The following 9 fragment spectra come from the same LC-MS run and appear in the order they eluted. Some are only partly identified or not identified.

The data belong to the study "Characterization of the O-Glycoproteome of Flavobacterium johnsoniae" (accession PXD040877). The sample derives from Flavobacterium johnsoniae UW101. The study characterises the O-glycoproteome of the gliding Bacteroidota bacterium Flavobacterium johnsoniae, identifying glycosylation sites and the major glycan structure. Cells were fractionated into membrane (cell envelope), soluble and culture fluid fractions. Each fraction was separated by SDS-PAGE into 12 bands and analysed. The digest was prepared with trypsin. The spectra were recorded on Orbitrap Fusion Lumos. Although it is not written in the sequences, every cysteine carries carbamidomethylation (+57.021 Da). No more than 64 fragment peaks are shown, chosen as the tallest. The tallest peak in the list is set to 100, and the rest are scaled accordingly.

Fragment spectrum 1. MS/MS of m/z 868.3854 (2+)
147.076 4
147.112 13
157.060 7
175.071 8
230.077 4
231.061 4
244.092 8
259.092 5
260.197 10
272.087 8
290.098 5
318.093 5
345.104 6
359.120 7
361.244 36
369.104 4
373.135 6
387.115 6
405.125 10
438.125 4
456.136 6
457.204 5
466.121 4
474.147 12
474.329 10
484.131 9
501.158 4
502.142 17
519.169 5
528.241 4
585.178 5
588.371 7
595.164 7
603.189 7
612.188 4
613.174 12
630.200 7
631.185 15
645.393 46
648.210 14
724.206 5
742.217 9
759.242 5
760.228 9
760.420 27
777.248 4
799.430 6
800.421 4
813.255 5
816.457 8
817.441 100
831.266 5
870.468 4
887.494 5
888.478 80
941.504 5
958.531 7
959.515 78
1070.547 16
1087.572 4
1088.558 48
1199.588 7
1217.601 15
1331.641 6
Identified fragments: nothing assigned
Matches: unknown
Measured neutral mass: 1734.756 Da

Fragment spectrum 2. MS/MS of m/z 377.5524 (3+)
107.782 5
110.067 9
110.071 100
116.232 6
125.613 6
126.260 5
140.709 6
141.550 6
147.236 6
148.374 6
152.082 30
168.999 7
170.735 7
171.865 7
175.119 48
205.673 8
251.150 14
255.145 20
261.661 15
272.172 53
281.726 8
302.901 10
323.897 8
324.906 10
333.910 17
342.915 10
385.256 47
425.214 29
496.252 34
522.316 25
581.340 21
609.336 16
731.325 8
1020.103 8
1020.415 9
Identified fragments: nothing assigned
Matches: not identified
Measured neutral mass: 1129.635 Da

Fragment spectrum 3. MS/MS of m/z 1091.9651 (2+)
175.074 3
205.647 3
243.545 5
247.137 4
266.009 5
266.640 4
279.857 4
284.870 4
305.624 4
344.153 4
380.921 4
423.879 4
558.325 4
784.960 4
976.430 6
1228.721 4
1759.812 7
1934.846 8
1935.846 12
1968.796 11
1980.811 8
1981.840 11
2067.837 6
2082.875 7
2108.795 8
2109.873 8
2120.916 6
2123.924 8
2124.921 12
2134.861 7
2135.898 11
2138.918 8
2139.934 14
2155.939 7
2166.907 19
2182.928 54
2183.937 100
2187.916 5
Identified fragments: nothing assigned
Matches: no confident match
Measured neutral mass: 2181.916 Da

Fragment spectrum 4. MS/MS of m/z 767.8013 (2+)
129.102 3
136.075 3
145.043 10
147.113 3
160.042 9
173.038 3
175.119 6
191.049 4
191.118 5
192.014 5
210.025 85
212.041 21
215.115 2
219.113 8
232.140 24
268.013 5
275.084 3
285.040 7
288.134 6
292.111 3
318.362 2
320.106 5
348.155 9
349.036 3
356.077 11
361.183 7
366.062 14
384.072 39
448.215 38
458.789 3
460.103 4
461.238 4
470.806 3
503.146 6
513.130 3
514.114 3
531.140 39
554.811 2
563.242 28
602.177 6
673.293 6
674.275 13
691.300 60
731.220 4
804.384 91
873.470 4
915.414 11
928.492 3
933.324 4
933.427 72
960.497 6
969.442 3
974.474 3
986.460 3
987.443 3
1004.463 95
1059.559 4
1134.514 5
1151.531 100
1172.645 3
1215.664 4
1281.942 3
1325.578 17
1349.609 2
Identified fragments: nothing assigned
Matches: no peptide assigned
Measured neutral mass: 1533.588 Da

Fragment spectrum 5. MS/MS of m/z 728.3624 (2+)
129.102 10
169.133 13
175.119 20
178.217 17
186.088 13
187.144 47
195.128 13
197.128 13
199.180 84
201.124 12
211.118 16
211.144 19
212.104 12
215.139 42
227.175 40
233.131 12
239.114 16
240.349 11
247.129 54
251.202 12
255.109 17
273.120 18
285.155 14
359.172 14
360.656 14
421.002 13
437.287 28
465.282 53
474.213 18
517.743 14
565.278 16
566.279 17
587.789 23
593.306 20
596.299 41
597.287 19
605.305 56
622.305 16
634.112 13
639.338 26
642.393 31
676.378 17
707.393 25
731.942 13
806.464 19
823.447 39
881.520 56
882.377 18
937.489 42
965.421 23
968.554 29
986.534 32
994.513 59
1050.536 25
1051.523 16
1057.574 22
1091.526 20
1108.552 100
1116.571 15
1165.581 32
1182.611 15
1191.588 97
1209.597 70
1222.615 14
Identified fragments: nothing assigned
Matches: unknown
Measured neutral mass: 1454.710 Da

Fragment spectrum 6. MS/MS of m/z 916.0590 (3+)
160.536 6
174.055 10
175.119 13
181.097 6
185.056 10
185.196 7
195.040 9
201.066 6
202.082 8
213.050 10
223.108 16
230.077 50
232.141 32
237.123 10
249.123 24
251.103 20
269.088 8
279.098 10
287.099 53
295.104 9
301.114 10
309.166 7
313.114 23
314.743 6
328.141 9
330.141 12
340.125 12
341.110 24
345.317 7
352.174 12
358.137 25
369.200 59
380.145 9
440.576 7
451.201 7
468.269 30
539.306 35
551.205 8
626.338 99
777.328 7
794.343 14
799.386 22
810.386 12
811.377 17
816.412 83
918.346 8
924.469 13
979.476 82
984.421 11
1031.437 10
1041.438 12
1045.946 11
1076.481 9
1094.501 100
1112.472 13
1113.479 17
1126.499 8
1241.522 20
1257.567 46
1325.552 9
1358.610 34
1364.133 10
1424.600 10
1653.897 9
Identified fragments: nothing assigned
Matches: no peptide assigned
Measured neutral mass: 2745.155 Da

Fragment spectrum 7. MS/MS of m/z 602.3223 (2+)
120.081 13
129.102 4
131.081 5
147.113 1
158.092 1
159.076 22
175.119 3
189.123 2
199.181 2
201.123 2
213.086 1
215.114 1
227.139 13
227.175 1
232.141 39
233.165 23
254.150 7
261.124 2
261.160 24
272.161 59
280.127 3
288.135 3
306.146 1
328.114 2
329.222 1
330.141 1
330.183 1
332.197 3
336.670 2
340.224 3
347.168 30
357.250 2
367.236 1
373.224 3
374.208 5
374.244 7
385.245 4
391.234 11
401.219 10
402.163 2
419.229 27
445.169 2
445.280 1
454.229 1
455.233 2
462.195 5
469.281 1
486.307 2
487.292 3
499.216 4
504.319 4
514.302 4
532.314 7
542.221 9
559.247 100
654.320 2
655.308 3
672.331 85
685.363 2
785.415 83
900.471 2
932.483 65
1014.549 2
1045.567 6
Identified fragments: nothing assigned
Matches: no confident match
Measured neutral mass: 1202.630 Da

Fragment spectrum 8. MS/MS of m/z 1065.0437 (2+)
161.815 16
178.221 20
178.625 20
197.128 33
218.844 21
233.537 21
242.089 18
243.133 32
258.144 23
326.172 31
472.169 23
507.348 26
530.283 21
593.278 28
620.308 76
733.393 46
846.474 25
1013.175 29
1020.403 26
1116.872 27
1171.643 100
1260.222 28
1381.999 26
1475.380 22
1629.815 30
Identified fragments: nothing assigned
Matches: no confident match
Measured neutral mass: 2128.073 Da

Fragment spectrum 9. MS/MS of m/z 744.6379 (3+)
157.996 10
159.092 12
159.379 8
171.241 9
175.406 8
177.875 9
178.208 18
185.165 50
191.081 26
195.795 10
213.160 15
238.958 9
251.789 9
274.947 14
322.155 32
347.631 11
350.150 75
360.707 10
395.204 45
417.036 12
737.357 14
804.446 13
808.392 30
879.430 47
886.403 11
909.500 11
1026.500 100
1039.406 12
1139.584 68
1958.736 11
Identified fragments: nothing assigned
Matches: none found
Measured neutral mass: 2230.892 Da
Seems to contain ions of: YWIFAANIDGYR/2 at m/z 744.87, with b2 350.150, y3 395.204, y6 737.357, y7 808.392, y8 879.430, y9 1026.500, y10 1139.584